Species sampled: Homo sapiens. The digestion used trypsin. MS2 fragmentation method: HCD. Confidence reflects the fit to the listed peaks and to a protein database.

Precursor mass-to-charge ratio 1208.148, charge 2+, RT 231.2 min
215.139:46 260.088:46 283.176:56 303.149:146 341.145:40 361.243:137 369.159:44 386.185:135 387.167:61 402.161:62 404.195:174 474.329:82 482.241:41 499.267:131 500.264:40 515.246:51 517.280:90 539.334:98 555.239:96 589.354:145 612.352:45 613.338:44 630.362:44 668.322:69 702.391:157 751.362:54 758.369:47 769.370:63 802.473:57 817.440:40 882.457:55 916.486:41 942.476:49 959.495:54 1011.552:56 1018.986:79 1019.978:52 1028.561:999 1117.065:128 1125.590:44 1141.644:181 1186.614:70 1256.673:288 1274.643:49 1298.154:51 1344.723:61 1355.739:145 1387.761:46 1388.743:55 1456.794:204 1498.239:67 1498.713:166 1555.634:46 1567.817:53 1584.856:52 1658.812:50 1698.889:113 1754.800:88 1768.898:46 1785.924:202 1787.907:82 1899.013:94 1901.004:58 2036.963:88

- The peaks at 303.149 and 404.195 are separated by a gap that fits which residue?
  Subtraction gives 101.046, which matches the residue mass of threonine (T) (101.048).

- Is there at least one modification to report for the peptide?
  Yes, namely carbamylation on the N-terminus.

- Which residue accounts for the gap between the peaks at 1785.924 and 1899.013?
  The peaks are 113.089 apart, matching leucine or isoleucine (L/I) with residue mass 113.084.

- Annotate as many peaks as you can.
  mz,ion
361.243,y3
474.329,y4
589.354,y5
802.473,y7
1028.561,y9
1141.644,y10
1256.673,y11
1355.739,y12
1456.794,y13
1584.856,y14
1698.889,y15
1785.924,y16
1899.013,y17
303.149,b2
404.195,b3
517.280,b4
630.362,b5
959.495,b8
1274.643,b11
1567.817,y14-NH3
1768.898,y16-NH3
386.185,b3-H2O
387.167,b3-NH3
499.267,b4-H2O
612.352,b5-H2O
613.338,b5-NH3
942.476,b8-NH3
215.139,TI internal
341.145,PEN internal
555.239,PENVD internal
668.322,PENVDI internal

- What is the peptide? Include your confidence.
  {"(carb)-MKTILSNQTVDIPENVDITLK": 0.99}

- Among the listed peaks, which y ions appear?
  y3, y4, y5, y7, y9, y10, y11, y12, y13, y14, y15, y16 and y17.

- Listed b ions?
  b2, b3, b4, b5, b8 and b11.